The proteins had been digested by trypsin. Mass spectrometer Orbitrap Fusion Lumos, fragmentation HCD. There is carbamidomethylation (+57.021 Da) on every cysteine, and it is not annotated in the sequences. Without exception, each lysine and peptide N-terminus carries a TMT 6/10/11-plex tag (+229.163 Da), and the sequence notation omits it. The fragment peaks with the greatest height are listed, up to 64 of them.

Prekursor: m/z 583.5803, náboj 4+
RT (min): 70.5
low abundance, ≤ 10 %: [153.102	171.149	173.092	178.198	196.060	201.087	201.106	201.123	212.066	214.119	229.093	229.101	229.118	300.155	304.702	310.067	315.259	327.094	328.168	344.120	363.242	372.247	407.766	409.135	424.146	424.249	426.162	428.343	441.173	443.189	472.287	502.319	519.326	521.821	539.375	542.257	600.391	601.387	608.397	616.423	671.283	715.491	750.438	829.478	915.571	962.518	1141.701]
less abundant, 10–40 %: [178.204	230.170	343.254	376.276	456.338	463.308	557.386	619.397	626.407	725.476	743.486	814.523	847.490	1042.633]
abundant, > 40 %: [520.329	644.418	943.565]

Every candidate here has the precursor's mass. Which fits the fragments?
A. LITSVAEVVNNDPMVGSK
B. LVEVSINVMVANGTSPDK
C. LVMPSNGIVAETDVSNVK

(A)

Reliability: 0.99
Identified fragments: 173.092 = internal AE-CO | 201.087 = internal AE | 201.106 = internal PM-CO | 201.123 = internal EV-CO | 214.119 = internal VN | 229.093 = internal NN | 229.101 = internal PM | 229.118 = internal EV | 230.170 = cleaved tag | 300.155 = internal VAE | 315.259 = a1 | 328.168 = internal PMV | 343.254 = b1 | 344.120 = internal NND | 376.276 = y1 | 424.249 = y6²⁺ | 428.343 = a2 | 441.173 = internal NNDP | 443.189 = internal VNND | 456.338 = b2 | 463.308 = y2 | 502.319 = y3-H2O | 520.329 = y3 | 539.375 = b3-H2O | 557.386 = b3 | 601.387 = y4-H2O | 616.423 = a4 | 619.397 = y4 | 626.407 = b4-H2O | 644.418 = b4 | 715.491 = a5 | 725.476 = b5-H2O | 743.486 = b5 | 750.438 = y5 | 814.523 = b6 | 829.478 = y6-H2O | 847.490 = y6 | 915.571 = a7 | 943.565 = b7 | 962.518 = y7 | 1042.633 = b8 | 1141.701 = b9